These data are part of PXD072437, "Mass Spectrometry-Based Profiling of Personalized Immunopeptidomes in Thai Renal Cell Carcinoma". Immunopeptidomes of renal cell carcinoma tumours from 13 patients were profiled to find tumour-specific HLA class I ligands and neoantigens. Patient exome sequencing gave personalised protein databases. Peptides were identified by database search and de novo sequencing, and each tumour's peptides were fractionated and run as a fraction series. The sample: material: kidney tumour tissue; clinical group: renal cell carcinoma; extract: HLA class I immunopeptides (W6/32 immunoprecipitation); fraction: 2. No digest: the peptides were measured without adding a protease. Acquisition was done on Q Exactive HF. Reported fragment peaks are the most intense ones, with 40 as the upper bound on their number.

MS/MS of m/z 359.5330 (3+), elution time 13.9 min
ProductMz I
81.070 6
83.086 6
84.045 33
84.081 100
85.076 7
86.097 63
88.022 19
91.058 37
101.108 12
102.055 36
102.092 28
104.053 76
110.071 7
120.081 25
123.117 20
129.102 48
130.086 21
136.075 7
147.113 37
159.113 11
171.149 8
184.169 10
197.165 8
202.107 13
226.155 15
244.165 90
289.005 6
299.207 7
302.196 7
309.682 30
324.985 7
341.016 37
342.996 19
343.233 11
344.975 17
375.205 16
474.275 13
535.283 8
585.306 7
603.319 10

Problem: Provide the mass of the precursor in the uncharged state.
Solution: Using (m/z − 1.00728) × 3, the mass is 1075.577 Da.

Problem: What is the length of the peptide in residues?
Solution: 9 amino acid residues.

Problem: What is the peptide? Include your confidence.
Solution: KTLMEVMPK (very strong)

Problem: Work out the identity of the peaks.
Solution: y(1) at 147.113, y(2) at 244.165, y(3) at 375.205, b(3) at 343.233, b(4) at 474.275, b(5) at 603.319, y(1)-H2O at 129.102, y(1)-NH3 at 130.086, y(2)-H2O at 226.155, b(5)-H2O at 585.306, a(1) at 101.108, E-H2O immonium at 84.045, K-NH3 immonium at 84.081, L/I immonium at 86.097, E immonium at 102.055, M immonium at 104.053

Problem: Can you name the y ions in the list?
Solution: y1, y2 and y3.

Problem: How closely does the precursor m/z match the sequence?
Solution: The deviation from the calculated m/z of 359.5329 is +0.2 ppm.

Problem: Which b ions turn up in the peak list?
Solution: b3, b4 and b5.